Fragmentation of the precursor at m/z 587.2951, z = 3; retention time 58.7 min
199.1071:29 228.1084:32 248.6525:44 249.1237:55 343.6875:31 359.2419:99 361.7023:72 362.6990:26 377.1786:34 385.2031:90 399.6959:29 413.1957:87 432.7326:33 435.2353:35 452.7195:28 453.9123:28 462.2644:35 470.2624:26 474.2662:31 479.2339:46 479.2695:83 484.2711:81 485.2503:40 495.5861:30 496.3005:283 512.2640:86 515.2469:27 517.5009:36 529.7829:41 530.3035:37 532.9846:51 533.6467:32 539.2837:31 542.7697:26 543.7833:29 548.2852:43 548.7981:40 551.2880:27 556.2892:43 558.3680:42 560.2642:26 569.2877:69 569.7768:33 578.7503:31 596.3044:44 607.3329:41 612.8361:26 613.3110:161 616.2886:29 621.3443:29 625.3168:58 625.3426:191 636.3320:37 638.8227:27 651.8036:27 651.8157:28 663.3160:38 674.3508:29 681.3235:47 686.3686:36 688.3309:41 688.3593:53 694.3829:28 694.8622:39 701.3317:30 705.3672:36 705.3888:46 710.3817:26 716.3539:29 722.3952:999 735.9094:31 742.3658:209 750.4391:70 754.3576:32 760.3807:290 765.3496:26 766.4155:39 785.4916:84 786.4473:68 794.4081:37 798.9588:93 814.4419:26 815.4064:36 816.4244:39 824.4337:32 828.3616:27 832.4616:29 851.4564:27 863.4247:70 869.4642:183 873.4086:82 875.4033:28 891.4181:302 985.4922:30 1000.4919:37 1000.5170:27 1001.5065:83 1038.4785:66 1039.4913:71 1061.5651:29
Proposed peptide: GFAHVTFMFPEHALR (prob. 99%)
Modifications: none
Chemical formula: C83H118N22O19S
Theoretical neutral mass: 1758.8664 Da
Precursor error: -1.7 ppm
Explained intensity: 58%
Ions assigned: 359.2419 y3, 496.3005 y4, 248.6525 y4++, 625.3426 y5, 722.3952 y6, 361.7023 y6++, 869.4642 y7, 435.2353 y7++, 674.3508 y11++, 495.5861 y12+++, 413.1957 b4, 512.2640 b5, 613.3110 b6, 760.3807 b7, 891.4181 b8, 1038.4785 b9, 701.3317 b12++, 479.2695 y4-NH3, 607.3329 y5-H2O, 705.3672 y6-NH3, 851.4564 y7-H2O, 742.3658 b7-H2O, 873.4086 b8-H2O, 484.2711 a5, 863.4247 a8, 249.1237 internal-TF, 479.2339 internal-VTFM, 485.2503 internal-HVTF, 548.2852 internal-PEHAL

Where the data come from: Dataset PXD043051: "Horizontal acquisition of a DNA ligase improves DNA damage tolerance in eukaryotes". Material from Adineta vaga was analysed. Recorded for this sample: material: whole animal soluble protein extract. Proteolysis was carried out with trypsin. Tandem mass spectra were obtained on timsTOF Pro.